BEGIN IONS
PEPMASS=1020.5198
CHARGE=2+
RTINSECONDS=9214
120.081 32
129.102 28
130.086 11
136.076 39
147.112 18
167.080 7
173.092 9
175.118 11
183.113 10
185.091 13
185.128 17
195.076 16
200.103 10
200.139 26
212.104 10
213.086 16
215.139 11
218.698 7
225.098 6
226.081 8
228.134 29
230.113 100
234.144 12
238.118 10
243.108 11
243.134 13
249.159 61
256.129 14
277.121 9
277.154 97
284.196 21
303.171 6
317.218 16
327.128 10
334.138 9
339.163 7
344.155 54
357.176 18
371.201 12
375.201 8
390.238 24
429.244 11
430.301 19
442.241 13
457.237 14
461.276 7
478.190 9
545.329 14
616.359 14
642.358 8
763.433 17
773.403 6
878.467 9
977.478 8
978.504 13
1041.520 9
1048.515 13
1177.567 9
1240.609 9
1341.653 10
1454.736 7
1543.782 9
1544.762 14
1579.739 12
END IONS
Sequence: IYLAPSAFEAGFMSIAHSK
ID confidence: firm, 99%
Calculated mass: 2039.0186 Da; Share of listed intensity explained: 39%; Backbone bonds with an ion: 12 of 18; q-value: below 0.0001; From protein: Glutamate-1-semialdehyde 2,1-aminomutase (hemL, B4EUE1); Position in protein: 391-409; Neutral mass: 2039.025 Da; Residues the ladder does not order: I1-Y2, P5-F8, G11-F12, S14-I15
Marked peaks:
m/z 120.081: immonium F
m/z 129.102: y(1)-H2O
m/z 130.086: y(1)-NH3
m/z 136.076: immonium Y
m/z 147.112: y(1)
m/z 234.144: y(2)
m/z 238.118: internal APS-H2O
m/z 249.159: a(2)
m/z 256.129: internal APS
m/z 277.154: b(2)
m/z 371.201: y(3)
m/z 390.238: b(3)
m/z 442.241: y(4)
m/z 461.276: b(4)
m/z 642.358: y(6)
m/z 773.403: y(7)
m/z 977.478: y(9)
m/z 1048.515: y(10)
m/z 1177.567: y(11)
m/z 1579.739: y(15)
Likely interfering peptide: TQNIELTAQYDFADLGIK, charge 2, m/z 1020.52; its peaks: b(2) 230.113, y(3) 317.218, b(3) 344.155, y(4) 430.301, b(4) 457.237, y(5) 545.329, y(7) 763.433, y(9) 1041.520, y(11) 1240.609

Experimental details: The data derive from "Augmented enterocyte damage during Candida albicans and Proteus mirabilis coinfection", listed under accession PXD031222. The study covers Candida albicans and Proteus mirabilis HI4320. Experimental condition: strain: HI4320; medium: KBM cell culture medium; treatment: none (unconditioned medium); time: 5 h. The proteins underwent trypsin digestion. Which instrument? Q Exactive HF.